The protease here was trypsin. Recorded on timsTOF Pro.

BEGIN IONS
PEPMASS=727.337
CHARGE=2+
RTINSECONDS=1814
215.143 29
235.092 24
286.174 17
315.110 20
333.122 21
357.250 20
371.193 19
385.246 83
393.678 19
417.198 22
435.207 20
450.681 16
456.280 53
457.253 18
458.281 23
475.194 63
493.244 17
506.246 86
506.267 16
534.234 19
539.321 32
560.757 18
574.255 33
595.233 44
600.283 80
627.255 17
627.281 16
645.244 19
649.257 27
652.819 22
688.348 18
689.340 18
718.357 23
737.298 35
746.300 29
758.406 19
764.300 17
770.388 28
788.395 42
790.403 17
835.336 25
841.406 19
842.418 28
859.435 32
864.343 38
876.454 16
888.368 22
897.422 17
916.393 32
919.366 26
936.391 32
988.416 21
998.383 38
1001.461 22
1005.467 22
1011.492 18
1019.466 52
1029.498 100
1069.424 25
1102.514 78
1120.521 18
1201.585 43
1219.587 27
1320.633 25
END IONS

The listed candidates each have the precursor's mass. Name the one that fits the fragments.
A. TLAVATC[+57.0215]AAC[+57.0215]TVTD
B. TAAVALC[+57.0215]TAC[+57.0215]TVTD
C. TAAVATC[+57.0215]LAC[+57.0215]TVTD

Answer A: TLAVATC[+57.0215]AAC[+57.0215]TVTD. Matched b and y ions per candidate: 15 for A, 9 for B and 9 for C.

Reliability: secure
Matched peaks:
385.25: b4
1102.51: b11-H2O
456.28: b5
1019.47: b10
595.23: y5
1201.59: b12-H2O
788.40: b8
998.38: y9
859.44: b9
539.32: b6-H2O
215.14: b2
770.39: b8-H2O
1219.59: b12
1320.63: b13
1069.42: y10
235.09: y2
417.20: y4-H2O
1001.46: b10-H2O
333.12: ATC[+57.0215] internal
435.21: y4
315.11: ATC[+57.0215]-H2O internal
357.25: a4
1120.52: b11
286.17: b3